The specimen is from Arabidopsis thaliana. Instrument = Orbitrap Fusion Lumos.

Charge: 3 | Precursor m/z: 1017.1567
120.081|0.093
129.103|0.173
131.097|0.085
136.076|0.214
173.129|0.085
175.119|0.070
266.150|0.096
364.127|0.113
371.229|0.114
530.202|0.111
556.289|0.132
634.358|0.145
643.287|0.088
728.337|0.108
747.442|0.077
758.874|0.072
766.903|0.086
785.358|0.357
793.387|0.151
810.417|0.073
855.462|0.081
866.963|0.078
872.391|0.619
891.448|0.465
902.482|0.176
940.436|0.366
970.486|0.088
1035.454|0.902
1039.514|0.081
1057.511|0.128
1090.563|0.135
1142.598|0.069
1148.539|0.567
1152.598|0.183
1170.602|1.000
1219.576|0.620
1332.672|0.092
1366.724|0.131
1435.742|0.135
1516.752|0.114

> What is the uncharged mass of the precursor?
It comes to 3048.448 Da, via (m/z − 1.00728) × 3.

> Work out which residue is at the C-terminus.
Arginine, i.e. R.

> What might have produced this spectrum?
{"KIEPSSNVDSLPVS(ph)PSLALYSGGDYFAR": 0.98}

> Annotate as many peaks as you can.
1170.60 is b11 | 1035.45 is y9 | 1219.58 is y11 | 872.39 is y8 | 1148.54 is y10 | 891.45 is y17-H3PO4(2+) | 940.44 is y17(2+) | 785.36 is y7 | 136.08 is immonium Y | 1152.60 is b11-H2O | 902.48 is b18-H3PO4(2+) | 793.39 is y15-H3PO4(2+) | 1435.74 is b14-H3PO4 | 556.29 is y4 | 1366.72 is b13 | 1057.51 is b10 | 1516.75 is y14 | 371.23 is b3 | 364.13 is int PVS(ph) | 728.34 is y6 | 120.08 is immonium F | 1332.67 is y12 | 970.49 is b9 | 766.90 is b15-H3PO4(2+) | 855.46 is b8 | 1039.51 is b10-H2O | 866.96 is b17-H3PO4(2+) | 810.42 is b16-H3PO4(2+) | 758.87 is y14(2+) | 175.12 is y1 | 1142.60 is a11

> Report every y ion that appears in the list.
y1, y4, y6, y7, y8, y9, y10, y11, y12, y14 and y17.

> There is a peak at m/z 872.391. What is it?
The ion y8 gives the peak at m/z 872.391; it corresponds to the last 8 residues (SGGDYFAR), charge 1+.